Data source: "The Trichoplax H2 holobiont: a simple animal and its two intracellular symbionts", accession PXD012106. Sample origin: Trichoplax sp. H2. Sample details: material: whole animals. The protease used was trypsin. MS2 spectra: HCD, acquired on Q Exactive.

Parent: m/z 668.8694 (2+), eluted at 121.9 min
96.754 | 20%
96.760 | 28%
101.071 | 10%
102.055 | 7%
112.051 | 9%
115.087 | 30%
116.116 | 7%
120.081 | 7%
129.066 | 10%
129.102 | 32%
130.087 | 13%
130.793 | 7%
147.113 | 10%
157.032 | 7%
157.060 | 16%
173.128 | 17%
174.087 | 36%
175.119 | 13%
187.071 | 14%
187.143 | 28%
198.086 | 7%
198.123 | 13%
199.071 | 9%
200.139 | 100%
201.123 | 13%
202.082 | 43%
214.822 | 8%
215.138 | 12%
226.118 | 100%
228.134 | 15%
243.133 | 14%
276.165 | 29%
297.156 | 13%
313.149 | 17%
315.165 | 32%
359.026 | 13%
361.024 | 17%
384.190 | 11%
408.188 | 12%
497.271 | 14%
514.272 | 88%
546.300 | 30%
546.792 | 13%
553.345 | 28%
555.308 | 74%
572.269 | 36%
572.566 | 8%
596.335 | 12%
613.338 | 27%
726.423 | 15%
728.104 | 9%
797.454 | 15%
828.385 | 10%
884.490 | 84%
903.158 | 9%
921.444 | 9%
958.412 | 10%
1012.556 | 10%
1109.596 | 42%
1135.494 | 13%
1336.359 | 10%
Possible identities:
1. NIPQSAIVPNQR [0.99]
Mods: none | Bonds covered: 8 of 11 | Protein: Splicing factor 3A subunit 2 (TRIADDRAFT_63497, B3RL45)
Annotated peaks:
m/z 101.071: imm(Q)
m/z 175.119: y1
m/z 200.139: a2
m/z 228.134: b2
m/z 313.149: internal PQS
m/z 384.190: internal PQSA
m/z 497.271: internal PQSAI
m/z 514.272: y4
m/z 546.300: y10-H2O^2+
m/z 546.792: y10-NH3^2+
m/z 555.308: y10^2+
m/z 596.335: internal PQSAIV
m/z 613.338: y5
m/z 726.423: y6
m/z 797.454: y7
m/z 884.490: y8
m/z 1012.556: y9
m/z 1109.596: y10